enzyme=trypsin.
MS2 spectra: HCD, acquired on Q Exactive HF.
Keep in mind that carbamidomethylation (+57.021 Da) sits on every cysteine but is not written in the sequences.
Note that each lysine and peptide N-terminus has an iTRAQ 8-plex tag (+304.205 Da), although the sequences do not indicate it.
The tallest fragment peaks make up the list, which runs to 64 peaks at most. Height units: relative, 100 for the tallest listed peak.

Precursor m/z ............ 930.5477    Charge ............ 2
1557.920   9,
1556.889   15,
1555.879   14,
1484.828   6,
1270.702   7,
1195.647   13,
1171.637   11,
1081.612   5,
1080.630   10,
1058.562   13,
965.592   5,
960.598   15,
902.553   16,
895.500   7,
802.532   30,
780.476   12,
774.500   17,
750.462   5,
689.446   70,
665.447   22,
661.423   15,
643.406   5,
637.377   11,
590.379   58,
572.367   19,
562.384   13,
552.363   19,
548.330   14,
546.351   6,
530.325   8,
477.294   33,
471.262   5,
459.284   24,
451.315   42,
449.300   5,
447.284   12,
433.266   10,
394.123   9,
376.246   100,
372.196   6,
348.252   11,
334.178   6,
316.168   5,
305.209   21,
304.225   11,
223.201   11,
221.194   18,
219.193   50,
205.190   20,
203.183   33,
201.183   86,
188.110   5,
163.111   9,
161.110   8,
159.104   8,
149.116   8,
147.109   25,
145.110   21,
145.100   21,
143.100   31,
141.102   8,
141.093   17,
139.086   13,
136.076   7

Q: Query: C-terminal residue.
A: Lysine (K)

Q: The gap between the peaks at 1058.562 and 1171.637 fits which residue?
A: A gap of 113.075 fits leucine or isoleucine (L/I), residue mass 113.084.

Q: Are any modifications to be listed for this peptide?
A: No, none to report.

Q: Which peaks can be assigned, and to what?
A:
b1 376.246
b4 689.446
b3 590.379
y1 451.315
b2 477.294
b5 802.532
b2-H2O 459.284
y3 665.447
whole tag 305.209
b3-H2O 572.367
y2 552.363
b8 1195.647
a3 562.384
y6 1058.562
y4 780.476
y7 1171.637
a1 348.252
b7 1080.630
internal-YDD 394.123
y8 1270.702
y5 895.500
Imm-Y 136.076
y10 1484.828
b6 965.592
a2 449.300

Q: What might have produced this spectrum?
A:
  ATLVIYDDLTK - confident

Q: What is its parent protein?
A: ATP synthase subunit alpha (atpA, B0JWV1), residues 256 to 266.

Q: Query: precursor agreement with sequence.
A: That is an error of -3.1 ppm, since the calculated m/z is 930.5505.

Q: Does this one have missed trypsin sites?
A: The peptide contains none.

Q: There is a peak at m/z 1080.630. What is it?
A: The ion b7 accounts for m/z 1080.630: the first 7 residues (ATLVIYD), charge 1+.